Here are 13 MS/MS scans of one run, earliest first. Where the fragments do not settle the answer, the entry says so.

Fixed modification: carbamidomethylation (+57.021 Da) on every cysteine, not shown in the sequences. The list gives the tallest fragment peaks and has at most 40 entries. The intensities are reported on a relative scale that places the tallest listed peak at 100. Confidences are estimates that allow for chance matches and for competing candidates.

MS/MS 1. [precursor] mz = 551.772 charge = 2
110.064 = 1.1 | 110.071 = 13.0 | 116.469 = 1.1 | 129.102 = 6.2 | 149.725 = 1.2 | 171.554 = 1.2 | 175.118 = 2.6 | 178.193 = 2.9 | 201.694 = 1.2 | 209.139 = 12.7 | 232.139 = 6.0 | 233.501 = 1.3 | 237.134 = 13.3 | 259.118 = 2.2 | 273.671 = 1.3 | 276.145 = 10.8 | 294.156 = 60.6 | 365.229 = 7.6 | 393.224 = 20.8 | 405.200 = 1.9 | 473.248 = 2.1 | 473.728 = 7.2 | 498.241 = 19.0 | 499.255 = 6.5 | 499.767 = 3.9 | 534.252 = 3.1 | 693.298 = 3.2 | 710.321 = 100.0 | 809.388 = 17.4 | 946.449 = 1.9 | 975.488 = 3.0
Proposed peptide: GVHVPDHEGR
Reliability: 99%
Modifications: none; Monoisotopic mass: 1101.5316 Da
Matched peaks: 110.071: imm H, 129.102: a2, 175.118: y1, 209.139: VH-CO internal, 232.139: y2, 237.134: VH internal, 276.145: b3-H2O, 294.156: b3, 365.229: a4, 393.224: b4, 405.200: y7++, 473.728: y8++, 498.241: y4, 693.298: y6-NH3, 710.321: y6, 809.388: y7, 946.449: y8

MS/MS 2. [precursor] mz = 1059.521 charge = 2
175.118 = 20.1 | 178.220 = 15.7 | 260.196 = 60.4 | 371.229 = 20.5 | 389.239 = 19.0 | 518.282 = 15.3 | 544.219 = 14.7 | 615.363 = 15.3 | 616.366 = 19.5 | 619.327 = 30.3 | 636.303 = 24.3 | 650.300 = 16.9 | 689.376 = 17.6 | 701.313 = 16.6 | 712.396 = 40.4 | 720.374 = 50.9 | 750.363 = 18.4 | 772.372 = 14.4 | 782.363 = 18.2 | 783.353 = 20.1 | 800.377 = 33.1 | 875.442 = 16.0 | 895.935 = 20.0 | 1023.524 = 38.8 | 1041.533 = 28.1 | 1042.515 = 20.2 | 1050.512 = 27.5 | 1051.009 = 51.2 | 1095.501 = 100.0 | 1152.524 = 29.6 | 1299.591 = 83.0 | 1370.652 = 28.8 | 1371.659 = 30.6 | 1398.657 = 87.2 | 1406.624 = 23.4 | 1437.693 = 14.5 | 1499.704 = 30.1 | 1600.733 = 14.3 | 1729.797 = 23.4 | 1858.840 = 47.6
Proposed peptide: IVDRIDND(-18.01)GDGFVTTEELK
Reliability: 45%
Other possibilities: IVDRIDNDGD(-18.01)GFVTTEELK (45%)
The site of the modification is ambiguous.
Matched peaks for the first candidate: 260.196: y2, 371.229: y3-H2O, 389.239: y3, 518.282: y4, 619.327: y5, 650.300: b12++, 712.396: b6, 720.374: y6, 750.363: b14++, 895.935: y16++, 1023.524: y9, 1050.512: parent-H2O++, 1051.009: parent-NH3++, 1095.501: b10, 1152.524: b11, 1299.591: b12, 1398.657: b13, 1499.704: b14, 1729.797: b16, 1858.840: b17

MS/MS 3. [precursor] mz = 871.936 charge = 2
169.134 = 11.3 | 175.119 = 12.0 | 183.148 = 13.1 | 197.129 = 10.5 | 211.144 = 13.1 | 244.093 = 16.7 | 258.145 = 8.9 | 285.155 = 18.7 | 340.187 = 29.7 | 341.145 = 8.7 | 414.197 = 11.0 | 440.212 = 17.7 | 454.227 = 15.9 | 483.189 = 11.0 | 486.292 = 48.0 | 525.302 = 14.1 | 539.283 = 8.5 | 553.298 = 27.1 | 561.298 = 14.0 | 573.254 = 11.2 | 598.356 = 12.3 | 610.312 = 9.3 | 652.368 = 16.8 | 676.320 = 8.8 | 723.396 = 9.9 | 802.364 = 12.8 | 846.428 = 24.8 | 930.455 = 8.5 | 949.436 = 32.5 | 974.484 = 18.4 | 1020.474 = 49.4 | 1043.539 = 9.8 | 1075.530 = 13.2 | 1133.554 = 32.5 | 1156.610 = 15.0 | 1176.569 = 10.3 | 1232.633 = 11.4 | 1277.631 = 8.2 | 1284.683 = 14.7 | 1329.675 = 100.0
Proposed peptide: VANEPVLAFTQGS(+27.99)PER
Reliability: 80%
Other possibilities: other (20%)
Matched peaks: 169.134: PV-CO internal, 175.119: y1, 197.129: PV internal, 244.093: NE internal, 285.155: b3, 341.145: NEP internal, 414.197: b4, 440.212: NEPV internal, 573.254: y5, 610.312: b6, 723.396: b7, 802.364: y7, 949.436: y8, 1020.474: y9, 1133.554: y10, 1232.633: y11, 1329.675: y12

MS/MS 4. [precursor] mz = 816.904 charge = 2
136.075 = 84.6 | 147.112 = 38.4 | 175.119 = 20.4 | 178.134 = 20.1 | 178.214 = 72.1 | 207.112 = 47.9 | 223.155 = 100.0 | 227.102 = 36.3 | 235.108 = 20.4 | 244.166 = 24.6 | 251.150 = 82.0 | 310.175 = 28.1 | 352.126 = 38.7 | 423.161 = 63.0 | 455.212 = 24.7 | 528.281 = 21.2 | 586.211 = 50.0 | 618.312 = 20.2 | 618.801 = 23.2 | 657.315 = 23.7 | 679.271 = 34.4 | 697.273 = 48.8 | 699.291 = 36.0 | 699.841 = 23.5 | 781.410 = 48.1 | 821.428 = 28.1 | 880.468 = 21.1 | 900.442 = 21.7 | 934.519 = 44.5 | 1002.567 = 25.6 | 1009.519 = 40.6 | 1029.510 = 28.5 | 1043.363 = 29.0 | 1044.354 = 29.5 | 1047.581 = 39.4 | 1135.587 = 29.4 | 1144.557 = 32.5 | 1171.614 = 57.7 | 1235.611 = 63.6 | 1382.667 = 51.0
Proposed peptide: HISCPLLILHAEDD
Reliability: 65%
Other possibilities: other (35%)
Matched peaks: 223.155: a2, 251.150: b2, 586.211: y5, 699.291: y6, 821.428: b7, 934.519: b8, 1047.581: b9, 1135.587: y10, 1382.667: y12

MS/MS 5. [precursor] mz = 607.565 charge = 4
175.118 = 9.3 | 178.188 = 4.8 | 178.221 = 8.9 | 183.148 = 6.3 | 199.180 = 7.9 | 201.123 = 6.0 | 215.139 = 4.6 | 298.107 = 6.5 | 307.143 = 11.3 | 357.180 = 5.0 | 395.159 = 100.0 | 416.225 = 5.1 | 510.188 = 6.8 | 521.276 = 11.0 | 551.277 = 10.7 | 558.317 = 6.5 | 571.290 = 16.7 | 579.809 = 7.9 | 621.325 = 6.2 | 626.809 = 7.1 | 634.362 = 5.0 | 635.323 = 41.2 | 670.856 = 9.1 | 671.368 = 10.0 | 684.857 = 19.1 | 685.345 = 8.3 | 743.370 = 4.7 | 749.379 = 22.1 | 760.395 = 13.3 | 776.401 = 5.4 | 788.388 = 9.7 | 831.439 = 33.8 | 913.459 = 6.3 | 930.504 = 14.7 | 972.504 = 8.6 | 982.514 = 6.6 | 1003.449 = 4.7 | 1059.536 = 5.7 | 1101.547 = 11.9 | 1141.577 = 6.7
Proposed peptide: KAYWQVHLDQVEVAS(-18.01)GLTLCK
Reliability: 85%
Other possibilities: other (15%)
Modifications: dehydration on S15; Monoisotopic mass: 2426.2417 Da
Matched peaks: 215.139: LT internal, 307.143: y2, 416.225: y8++, 521.276: y4, 551.277: y15+++, 571.290: b9++, 579.809: y11++, 626.809: b10-NH3++, 634.362: y5, 635.323: b10++, 684.857: b11++, 743.370: y19+++, 749.379: b12++, 760.395: y7, 776.401: b6, 831.439: y8, 913.459: b7, 930.504: y9, 1059.536: y10, 1141.577: b9

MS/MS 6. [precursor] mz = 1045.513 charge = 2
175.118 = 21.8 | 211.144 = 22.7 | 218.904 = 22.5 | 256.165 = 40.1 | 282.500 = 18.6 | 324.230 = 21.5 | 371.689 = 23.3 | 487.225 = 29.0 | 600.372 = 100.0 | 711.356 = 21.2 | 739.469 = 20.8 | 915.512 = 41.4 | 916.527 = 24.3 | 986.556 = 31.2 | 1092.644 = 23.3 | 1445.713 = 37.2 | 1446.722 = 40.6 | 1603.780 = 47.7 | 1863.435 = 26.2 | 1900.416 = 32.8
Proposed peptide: AALACSAGDTWASEVGPVLSK
Reliability: 90%
Modifications: only the fixed ones; Monoisotopic mass: 2089.0150 Da
Matched peaks: 256.165: b3, 487.225: b5, 600.372: y6, 915.512: y9, 986.556: y10, 1445.713: y14, 1446.722: y14 13C, 1603.780: y16

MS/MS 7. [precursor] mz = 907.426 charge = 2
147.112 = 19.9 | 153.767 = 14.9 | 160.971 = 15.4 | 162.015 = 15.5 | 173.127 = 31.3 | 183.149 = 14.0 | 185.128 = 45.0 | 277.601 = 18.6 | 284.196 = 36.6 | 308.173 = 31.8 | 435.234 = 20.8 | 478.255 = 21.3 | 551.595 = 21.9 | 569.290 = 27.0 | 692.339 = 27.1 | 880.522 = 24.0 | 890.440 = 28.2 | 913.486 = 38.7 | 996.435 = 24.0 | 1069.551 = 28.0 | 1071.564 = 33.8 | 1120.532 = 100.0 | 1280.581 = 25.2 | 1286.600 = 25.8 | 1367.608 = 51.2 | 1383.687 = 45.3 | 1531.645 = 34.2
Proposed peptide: IAVYSCPFD(-18.01)GMITETK
Reliability: 35%
Other possibilities: other (65%)
Matched peaks: 147.112: y1, 185.128: b2, 284.196: b3, 478.255: y4, 1120.532: y10

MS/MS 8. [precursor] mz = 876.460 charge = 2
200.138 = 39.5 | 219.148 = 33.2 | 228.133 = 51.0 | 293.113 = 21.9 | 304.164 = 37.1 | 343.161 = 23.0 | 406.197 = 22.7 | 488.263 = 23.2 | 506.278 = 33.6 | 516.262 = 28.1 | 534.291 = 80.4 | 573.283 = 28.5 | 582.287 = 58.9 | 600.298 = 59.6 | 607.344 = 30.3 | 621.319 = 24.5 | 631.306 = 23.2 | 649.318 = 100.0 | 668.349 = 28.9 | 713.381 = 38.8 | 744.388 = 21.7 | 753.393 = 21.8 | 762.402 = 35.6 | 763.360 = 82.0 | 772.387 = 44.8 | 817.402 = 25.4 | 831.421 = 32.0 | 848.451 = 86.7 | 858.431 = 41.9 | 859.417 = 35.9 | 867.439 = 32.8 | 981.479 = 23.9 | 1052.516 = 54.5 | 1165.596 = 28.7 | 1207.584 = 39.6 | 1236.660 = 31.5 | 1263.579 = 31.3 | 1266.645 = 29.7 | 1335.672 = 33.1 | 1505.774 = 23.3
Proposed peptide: Q(-17.03)GPLHGMLINTPYVTK
Reliability: 35%
Other possibilities: other (65%)
Matched peaks: 488.263: a5, 516.262: b5, 573.283: b6, 607.344: y5, 817.402: b8, 867.439: parent-H2O++, 1236.660: y11

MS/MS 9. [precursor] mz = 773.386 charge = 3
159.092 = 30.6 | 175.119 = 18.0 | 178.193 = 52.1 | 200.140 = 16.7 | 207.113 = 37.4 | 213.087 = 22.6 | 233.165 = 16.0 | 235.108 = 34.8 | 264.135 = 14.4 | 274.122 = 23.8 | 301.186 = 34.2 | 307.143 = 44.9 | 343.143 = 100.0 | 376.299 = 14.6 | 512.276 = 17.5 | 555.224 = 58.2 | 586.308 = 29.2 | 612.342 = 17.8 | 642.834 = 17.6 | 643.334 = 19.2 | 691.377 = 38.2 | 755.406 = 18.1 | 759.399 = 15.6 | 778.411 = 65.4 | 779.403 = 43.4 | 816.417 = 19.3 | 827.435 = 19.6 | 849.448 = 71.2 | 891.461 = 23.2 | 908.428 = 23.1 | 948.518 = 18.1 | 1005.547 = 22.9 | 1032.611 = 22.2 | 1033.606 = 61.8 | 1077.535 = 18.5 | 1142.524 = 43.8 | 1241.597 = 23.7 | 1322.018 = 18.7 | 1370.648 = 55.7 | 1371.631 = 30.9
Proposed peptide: AYWQVHLDQ(+0.98)VEVASGLTLCK
Reliability: 55%
Other possibilities: AYWQ(+0.98)VHLDQVEVASGLTLCK (30%); other (15%)
The site of the modification is ambiguous.
Matched peaks for the first candidate: 159.092: imm W, 207.113: a2, 235.108: b2, 307.143: y2, 691.377: y6, 778.411: y7, 849.448: y8, 948.518: y9, 1142.524: b9, 1241.597: b10, 1370.648: b11

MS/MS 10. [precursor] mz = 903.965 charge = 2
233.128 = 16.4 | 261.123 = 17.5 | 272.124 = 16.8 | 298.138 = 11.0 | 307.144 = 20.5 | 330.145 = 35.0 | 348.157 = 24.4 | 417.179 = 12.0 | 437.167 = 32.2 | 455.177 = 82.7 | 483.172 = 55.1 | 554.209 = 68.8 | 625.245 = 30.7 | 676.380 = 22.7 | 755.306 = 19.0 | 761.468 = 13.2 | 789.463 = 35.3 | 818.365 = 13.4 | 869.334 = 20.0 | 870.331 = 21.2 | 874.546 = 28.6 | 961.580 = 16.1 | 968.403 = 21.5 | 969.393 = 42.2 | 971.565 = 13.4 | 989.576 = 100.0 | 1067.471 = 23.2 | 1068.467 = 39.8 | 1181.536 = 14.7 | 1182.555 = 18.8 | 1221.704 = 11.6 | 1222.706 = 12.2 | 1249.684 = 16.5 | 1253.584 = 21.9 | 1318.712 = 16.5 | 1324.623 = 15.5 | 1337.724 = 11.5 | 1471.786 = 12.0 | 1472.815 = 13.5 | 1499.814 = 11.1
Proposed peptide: RYTIAALLSPYSYSTT
Reliability: 90%
Modifications: none; Monoisotopic mass: 1805.9200 Da
Matched peaks: 330.145: SPY-H2O internal, 348.157: SPY internal, 676.380: b6, 761.468: a7, 789.463: b7, 818.365: y7, 961.580: a9, 971.565: b9-H2O, 989.576: b9, 1221.704: a11, 1222.706: a11 13C, 1249.684: b11, 1318.712: b12-H2O, 1499.814: b13

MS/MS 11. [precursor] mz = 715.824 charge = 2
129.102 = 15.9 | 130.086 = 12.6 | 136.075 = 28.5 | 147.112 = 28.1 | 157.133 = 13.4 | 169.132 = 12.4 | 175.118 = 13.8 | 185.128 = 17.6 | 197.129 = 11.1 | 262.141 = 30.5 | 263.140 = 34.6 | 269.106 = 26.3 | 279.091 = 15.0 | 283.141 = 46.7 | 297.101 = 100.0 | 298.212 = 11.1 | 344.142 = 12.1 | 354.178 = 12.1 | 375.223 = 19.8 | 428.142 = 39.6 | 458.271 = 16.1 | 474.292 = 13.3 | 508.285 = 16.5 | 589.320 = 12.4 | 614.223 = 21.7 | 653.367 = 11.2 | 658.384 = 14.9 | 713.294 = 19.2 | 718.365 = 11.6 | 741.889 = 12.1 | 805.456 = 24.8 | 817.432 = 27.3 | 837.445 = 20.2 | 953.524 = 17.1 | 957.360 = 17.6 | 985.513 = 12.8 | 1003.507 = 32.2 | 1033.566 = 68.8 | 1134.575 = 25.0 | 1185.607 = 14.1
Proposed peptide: (+27.99)-MHMWVEDVLDK
Reliability: 90%
Modifications: formylation on the N-terminus; Monoisotopic mass: 1429.6370 Da
Matched peaks: 129.102: y1-H2O, 130.086: y1-NH3, 147.112: y1, 262.141: y2, 269.106: a2, 279.091: b2-H2O, 297.101: b2, 344.142: VED internal, 375.223: y3, 428.142: b3, 474.292: y4, 589.320: y5, 614.223: b4, 713.294: b5, 718.365: y6, 817.432: y7, 957.360: b7, 1003.507: y8

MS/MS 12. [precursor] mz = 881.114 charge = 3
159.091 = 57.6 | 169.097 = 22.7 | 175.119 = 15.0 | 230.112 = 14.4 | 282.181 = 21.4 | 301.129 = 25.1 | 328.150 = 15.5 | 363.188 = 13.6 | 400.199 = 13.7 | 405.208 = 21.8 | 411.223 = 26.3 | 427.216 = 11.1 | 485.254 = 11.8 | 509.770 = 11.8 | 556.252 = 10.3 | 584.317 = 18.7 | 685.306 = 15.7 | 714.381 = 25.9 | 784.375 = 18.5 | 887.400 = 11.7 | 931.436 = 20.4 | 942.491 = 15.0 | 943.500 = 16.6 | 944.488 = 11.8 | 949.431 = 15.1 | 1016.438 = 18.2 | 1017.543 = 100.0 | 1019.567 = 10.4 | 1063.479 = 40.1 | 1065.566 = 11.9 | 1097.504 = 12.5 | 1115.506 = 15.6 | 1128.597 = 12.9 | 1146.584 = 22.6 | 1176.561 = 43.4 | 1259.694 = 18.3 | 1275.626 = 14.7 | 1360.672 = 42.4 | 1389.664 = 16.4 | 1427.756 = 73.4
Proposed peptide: TTEPTEVEEVVPALEPTETLLSEK
Reliability: 90%
Modifications: none; Monoisotopic mass: 2640.3269 Da
Matched peaks: 282.181: PAL internal, 328.150: TEP internal, 363.188: y3, 411.223: PALE internal, 427.216: PTEV internal, 685.306: PTEVEE internal, 714.381: y13++, 887.400: b8, 942.491: y17++, 1016.438: b9, 1017.543: y9, 1097.504: b10-H2O, 1115.506: b10, 1146.584: y10, 1427.756: y13

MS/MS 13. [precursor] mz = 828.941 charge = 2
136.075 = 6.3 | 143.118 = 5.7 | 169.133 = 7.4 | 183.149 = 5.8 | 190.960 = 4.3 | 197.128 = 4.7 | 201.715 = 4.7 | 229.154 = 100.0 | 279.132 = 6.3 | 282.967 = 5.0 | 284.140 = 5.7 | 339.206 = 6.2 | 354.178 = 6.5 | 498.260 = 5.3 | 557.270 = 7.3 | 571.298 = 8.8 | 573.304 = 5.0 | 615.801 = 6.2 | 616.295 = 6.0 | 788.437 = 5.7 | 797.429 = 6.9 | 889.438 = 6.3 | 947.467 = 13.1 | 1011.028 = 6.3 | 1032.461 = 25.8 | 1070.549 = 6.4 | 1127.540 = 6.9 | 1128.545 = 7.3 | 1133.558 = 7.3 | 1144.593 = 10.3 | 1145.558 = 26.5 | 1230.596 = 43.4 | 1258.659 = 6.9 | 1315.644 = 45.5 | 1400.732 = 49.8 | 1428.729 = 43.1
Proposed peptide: RLWDVSCDLLGLPI
Reliability: 90%
Modifications: only the fixed ones; Monoisotopic mass: 1655.8705 Da
Matched peaks: 229.154: y2, 571.298: b4, 1032.461: b8, 1315.644: b11, 1400.732: a12, 1428.729: b12

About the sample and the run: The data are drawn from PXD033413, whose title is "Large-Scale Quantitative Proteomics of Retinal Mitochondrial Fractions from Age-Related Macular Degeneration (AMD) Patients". This sample is of Homo sapiens origin. enzyme=trypsin. Spectra were acquired on Orbitrap Fusion Lumos.